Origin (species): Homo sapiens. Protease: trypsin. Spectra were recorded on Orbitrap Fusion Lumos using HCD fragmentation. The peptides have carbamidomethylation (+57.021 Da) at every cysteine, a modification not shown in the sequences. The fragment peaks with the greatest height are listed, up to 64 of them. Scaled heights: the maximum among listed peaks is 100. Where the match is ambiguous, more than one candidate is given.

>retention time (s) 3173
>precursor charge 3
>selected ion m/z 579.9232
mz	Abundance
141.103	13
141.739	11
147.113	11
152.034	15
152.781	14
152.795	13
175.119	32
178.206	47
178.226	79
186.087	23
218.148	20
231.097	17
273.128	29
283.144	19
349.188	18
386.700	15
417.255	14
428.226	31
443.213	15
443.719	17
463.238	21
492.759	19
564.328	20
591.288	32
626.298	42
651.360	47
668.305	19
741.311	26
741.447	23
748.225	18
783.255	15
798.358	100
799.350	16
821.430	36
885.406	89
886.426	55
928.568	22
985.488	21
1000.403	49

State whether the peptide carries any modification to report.
Yes, the following: a diglycine remnant of ubiquitin on K3.

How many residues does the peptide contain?
14 amino acid residues.

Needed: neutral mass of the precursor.
1736.748 Da. Working: subtract the proton mass 1.00728 from the m/z, then multiply by 3.

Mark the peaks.
- 147.113: y_1
- 218.148: y_2
- 349.188: y_3
- 463.238: y_4
- 626.298: y_5
- 741.311: y_6
- 798.358: y_7
- 1000.403: y_9
- 186.087: b_2
- 428.226: b_3
- 591.288: b_4
- 668.305: internal K[GG]YFD

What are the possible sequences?
GQK[GG]YFDSGDYNMAK, very high